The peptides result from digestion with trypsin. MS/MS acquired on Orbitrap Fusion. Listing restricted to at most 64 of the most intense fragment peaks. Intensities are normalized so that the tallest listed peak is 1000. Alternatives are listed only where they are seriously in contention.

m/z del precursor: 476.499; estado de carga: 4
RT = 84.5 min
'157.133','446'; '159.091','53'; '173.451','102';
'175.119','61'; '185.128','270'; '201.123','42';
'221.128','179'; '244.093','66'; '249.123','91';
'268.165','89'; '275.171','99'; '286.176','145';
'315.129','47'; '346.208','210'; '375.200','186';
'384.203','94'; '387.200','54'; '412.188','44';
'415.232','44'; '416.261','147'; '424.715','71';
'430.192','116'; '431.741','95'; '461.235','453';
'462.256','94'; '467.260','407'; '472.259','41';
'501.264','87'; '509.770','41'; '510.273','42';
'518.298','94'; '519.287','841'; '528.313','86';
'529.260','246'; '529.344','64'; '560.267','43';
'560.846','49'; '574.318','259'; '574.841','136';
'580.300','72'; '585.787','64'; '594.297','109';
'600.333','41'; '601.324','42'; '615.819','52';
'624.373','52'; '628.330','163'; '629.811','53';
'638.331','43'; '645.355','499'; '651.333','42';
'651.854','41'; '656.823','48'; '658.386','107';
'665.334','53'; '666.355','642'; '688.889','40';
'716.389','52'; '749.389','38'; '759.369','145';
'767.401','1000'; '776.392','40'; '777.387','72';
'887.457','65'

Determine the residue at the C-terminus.
Residue: lysine (K).

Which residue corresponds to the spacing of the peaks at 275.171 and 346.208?
The gap amounts to 71.037; the matching residue is alanine (A) at residue mass 71.037.

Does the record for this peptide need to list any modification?
No.

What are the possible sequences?
1) KGEDVVMKNWAAIDAGAK [very strong]

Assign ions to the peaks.
Imm-W (159.091); y_2-NH3 (201.123); DAG internal (244.093); y_3 (275.171); DAGA internal (315.129); y_4 (346.208); b_4 (430.192); y_5 (461.235); a_5 (501.264); b_5 (529.260); MKNW internal (560.267); y_6 (574.318); b_10-NH3^2 (585.787); b_10^2 (594.297); a_6 (600.333); b_6 (628.330); b_11^2 (629.811); y_12^2 (638.331); y_7 (645.355); b_12-NH3^2 (656.823); b_12^2 (665.334); y_8 (716.389); b_7 (759.369); b_8 (887.457)

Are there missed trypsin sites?
2 in total, after K1 and K8.

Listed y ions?
y3, y4, y5, y6, y7, y8 and y12.